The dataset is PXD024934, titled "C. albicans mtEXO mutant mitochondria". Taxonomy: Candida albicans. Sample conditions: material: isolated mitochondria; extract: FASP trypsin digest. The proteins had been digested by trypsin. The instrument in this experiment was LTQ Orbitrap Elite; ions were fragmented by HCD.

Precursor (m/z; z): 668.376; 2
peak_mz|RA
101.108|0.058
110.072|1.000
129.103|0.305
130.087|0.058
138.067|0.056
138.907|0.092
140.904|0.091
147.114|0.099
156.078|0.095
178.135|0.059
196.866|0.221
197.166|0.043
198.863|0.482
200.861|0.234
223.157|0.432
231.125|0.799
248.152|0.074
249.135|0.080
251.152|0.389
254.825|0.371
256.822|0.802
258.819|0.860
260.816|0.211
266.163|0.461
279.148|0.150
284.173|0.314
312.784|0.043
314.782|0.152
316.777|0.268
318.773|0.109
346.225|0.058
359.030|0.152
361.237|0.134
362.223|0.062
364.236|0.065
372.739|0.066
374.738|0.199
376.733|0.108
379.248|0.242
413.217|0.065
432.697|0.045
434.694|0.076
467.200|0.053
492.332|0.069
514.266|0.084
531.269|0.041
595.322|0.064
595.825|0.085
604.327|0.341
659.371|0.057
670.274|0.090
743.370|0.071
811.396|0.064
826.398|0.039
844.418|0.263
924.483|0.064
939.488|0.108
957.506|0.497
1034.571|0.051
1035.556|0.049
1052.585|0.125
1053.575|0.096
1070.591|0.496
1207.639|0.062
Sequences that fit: {"KHIITTQTEHK": 0.99}
Modifications: none
Chemical formula: C58H98N18O18
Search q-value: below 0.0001
Organism: Candida albicans
Residues whose order the peaks leave open: T6-Q7
Peaks accounted for: imm H at 110.072 | y8 at 957.506 | y9 at 1070.591 | b2 at 266.163 | internal-HI-CO at 223.157 | internal-HI at 251.152 | y10++ at 604.327 | y2 at 284.173 | y1-H2O at 129.103 | y7 at 844.418 | b3 at 379.248 | b3-H2O at 361.237 | b9 at 1052.585 | y8-H2O at 939.488 | y1 at 147.114 | y9-NH3 at 1053.575 | b10++ 13C at 595.825 | y4 at 514.266 | b2-NH3 at 249.135 | b2-H2O at 248.152 | y6 at 743.370 | b4 at 492.332 | y3 at 413.217 | internal-HII at 364.236 | b10++ at 595.322 | y10 at 1207.639 | b3-NH3 at 362.223 | a1 at 101.108 | y1-NH3 at 130.087 | prec-H2O++ at 659.371 | b9-H2O at 1034.571 | b9-NH3 at 1035.556